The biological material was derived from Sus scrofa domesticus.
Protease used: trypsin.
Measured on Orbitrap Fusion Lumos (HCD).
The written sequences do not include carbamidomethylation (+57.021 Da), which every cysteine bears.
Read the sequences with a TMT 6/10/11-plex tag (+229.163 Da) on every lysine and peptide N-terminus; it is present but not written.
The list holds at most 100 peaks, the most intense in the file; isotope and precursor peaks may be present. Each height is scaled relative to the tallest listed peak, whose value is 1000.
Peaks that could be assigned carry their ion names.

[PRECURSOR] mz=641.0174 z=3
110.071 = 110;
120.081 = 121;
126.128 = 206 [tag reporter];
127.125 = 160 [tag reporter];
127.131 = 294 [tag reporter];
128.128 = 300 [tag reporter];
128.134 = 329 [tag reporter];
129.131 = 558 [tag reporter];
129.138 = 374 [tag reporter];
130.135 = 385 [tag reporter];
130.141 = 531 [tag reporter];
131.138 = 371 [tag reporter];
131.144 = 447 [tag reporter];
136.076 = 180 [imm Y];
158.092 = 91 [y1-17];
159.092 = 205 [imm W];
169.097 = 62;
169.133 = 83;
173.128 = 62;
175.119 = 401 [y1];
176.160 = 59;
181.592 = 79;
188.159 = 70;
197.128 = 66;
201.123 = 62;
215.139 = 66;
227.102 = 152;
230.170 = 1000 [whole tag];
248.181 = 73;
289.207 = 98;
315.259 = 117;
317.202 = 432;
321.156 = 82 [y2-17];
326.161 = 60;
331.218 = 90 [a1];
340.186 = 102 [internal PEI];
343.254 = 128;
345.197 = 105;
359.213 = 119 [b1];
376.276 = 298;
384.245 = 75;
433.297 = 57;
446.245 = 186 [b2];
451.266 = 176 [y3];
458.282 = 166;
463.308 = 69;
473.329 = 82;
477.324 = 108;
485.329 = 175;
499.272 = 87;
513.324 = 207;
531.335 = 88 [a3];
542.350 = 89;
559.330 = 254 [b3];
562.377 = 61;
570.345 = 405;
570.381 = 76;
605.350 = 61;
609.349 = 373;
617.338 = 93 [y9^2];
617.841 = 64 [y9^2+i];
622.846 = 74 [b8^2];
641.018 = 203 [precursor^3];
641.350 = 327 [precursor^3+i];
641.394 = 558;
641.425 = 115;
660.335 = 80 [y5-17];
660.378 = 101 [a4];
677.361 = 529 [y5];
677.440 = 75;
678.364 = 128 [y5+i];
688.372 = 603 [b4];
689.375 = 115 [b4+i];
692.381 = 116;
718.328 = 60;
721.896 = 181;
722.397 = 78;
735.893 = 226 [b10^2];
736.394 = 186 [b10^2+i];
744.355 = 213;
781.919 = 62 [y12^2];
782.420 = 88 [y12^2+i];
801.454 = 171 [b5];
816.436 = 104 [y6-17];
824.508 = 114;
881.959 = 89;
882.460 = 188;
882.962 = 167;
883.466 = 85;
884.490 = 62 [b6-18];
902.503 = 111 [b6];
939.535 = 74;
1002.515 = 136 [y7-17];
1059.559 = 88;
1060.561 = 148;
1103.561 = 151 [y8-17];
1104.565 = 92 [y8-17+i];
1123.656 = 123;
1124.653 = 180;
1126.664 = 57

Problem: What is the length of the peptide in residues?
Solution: 13 residues in total.

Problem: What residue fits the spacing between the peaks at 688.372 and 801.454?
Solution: The gap comes to 113.082. The residue that fits is leucine or isoleucine (L/I), residue mass 113.084.

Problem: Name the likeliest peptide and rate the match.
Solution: ESLEITWRPEIYR (near certain, 99%)
Probably mixed in: LDFSITK (2+, m/z 641.39): 376.276 (y1); 458.282 (b2); 477.324 (y2); 605.350 (b3); 677.440 (y4); 692.381 (b4); 824.508 (y5); 939.535 (y6)